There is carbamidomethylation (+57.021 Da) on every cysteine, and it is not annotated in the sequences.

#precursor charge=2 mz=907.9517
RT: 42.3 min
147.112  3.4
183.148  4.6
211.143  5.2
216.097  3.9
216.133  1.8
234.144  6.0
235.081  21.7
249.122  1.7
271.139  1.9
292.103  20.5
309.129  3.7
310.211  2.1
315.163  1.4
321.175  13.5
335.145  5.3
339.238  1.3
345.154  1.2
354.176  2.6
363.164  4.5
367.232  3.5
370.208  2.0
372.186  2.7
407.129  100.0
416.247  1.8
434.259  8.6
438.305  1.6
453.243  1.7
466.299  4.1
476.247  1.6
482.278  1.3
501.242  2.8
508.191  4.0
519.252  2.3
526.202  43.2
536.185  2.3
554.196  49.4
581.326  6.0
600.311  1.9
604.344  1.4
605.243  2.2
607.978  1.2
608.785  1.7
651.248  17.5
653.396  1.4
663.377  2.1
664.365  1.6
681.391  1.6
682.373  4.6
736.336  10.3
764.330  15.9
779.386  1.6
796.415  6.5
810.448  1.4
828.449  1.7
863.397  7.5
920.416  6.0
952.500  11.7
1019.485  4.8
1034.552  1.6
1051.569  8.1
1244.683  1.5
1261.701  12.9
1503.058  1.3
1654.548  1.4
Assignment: HN[Ammonia-loss]GDFPIVGVNTFLSSK
Confidence in the match: 75%
Peak assignments:
* 147.112 = y1
* 183.148 = int. PI-CO
* 211.143 = int. PI
* 216.097 = int. NT
* 216.133 = y2-H2O
* 234.144 = y2
* 235.081 = b2
* 249.122 = int. TF
* 271.139 = int. GVN
* 292.103 = b3
* 310.211 = int. PIV
* 315.163 = int. VNT
* 321.175 = y3
* 345.154 = int. NTF-H2O
* 363.164 = int. NTF
* 367.232 = int. PIVG
* 370.208 = int. VGVN
* 372.186 = int. GVNT
* 407.129 = b4
* 416.247 = y4-H2O
* 434.259 = y4
* 466.299 = int. PIVGV
* 476.247 = int. NTFL
* 501.242 = b10-H2O^2
* 526.202 = a5
* 536.185 = b5-H2O
* 554.196 = b5
* 581.326 = y5
* 608.785 = b12-H2O^2
* 651.248 = b6
* 664.365 = y6-H2O
* 682.373 = y6
* 736.336 = a7
* 764.330 = b7
* 779.386 = y7-NH3
* 796.415 = y7
* 863.397 = b8
* 920.416 = b9
* 952.500 = y9
* 1019.485 = b10
* 1034.552 = y10-NH3
* 1051.569 = y10
* 1244.683 = y12-NH3
* 1261.701 = y12

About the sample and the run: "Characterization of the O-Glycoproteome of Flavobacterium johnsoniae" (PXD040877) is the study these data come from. The sample was prepared from Flavobacterium johnsoniae UW101. The sample: strain: UW101; material: soluble fraction; extract: SDS-PAGE gel bands, trypsin digest. The sample was digested using trypsin. Instrument for these spectra: Orbitrap Fusion Lumos.